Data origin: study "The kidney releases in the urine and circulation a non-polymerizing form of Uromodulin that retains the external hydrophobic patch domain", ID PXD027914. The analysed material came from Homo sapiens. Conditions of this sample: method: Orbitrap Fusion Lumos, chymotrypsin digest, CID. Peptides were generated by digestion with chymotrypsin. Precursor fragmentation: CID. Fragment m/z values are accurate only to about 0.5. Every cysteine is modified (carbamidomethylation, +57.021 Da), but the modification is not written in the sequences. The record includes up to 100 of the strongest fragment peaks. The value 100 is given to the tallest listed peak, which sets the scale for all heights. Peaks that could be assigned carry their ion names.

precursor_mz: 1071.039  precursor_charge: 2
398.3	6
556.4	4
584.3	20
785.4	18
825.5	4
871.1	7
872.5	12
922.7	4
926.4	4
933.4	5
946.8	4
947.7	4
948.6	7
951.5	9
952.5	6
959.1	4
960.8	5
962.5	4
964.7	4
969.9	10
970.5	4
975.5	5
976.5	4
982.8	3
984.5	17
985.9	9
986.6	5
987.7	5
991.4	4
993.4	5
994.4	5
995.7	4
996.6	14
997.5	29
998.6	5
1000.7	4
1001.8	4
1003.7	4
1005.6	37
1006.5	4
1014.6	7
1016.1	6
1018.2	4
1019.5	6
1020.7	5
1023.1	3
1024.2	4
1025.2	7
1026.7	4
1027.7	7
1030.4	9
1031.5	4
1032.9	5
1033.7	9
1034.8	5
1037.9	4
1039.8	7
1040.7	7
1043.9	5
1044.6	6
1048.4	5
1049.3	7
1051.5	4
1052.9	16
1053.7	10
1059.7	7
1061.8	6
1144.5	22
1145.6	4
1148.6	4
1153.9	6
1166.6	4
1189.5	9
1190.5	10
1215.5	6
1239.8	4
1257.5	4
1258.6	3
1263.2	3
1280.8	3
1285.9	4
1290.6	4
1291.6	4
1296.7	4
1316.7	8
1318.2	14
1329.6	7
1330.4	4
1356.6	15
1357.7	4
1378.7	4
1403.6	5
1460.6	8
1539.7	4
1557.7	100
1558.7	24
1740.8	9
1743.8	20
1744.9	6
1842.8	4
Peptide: none found
Precursor neutral mass: 2140.063 Da